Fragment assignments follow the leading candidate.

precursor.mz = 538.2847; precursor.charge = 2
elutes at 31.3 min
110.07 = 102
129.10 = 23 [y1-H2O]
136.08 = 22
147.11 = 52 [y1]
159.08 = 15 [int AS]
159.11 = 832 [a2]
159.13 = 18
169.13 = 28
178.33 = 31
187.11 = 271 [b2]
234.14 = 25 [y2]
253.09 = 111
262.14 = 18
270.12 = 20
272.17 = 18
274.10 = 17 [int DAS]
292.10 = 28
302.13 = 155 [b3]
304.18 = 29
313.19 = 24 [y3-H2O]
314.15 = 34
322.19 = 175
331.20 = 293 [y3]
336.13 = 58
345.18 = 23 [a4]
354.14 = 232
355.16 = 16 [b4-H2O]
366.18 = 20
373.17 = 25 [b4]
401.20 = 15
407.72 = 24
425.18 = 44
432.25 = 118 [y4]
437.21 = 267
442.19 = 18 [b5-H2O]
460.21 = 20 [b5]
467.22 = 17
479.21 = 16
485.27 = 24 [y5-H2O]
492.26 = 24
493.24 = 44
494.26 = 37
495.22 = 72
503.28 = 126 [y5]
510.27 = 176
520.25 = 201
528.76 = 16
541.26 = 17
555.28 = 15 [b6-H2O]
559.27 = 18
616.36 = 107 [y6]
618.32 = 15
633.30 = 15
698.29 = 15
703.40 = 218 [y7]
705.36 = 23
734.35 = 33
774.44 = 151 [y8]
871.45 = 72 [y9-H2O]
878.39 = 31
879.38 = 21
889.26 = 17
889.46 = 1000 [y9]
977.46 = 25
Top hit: SVDASLATPSK
P(correct): 99%
PTMs: none; Molecular formula: C45H78N12O18; Monoisotopic mass: 1074.5557 Da; Matched intensity: 63%; Backbone bonds with an ion: 9 of 10; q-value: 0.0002; Precursor neutral mass: 1074.555 Da

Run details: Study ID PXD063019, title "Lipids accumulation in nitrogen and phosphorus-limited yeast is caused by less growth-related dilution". Organisms in this study: Yarrowia lipolytica and Rhodotorula toruloides. Conditions of this sample: strain: IFO0880; material: cells; method: label-free data-dependent acquisition, Orbitrap Fusion Lumos. Protein cleavage by trypsin. Fragmentation mode: HCD.